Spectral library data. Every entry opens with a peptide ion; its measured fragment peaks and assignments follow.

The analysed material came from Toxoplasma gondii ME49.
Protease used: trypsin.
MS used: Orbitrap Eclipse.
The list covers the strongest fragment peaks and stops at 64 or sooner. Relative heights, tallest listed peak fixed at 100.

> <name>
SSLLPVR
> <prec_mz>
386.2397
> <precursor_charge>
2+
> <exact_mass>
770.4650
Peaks
694.424|2.4
684.439|8.1 y6
666.429|2.8 y6-H2O
658.388|2.0
597.408|47.2 y5
545.301|4.1
523.307|1.5
484.324|57.2 y4
467.297|5.9 y4-NH3
466.315|1.4 y4-H2O
371.240|100.0 y3
354.214|25.2 y3-NH3
353.230|5.3 y3-H2O
311.208|2.3
288.156|5.5 b3
284.171|2.5
274.187|3.0 y2
271.176|1.3
270.145|30.6 b3-H2O
257.161|4.4 y2-NH3
255.146|1.6
251.103|2.0
242.150|3.9
240.135|1.0
227.175|3.4 internal LL
221.129|2.0
215.138|1.1
214.155|1.4
211.144|1.8 internal LP
201.123|6.0 internal SL
199.181|12.4 internal LL-CO
197.129|8.0 internal PV
187.145|1.1
186.124|6.8
185.165|1.0
183.149|1.6 internal LP-CO
175.119|40.2 y1
175.071|15.0 b2
173.128|8.5 internal SL-CO
169.134|8.4 internal PV-CO
169.098|1.1
158.092|3.1 y1-NH3
157.061|4.9 b2-H2O
147.113|3.3
147.090|1.2
147.076|22.5 a2
141.102|1.1
136.076|6.7
130.086|1.9
129.102|4.1
129.066|9.8
120.081|9.1
116.070|1.2
115.087|2.3
112.087|2.2 Imm-R-NH3
110.071|5.2
102.055|12.5
101.071|2.7
86.096|97.2 Imm-L/I
84.081|4.2
84.044|4.7
74.060|2.3
72.081|4.0 Imm-V
70.065|10.4 Imm-P
$$$$
Certainty: 99%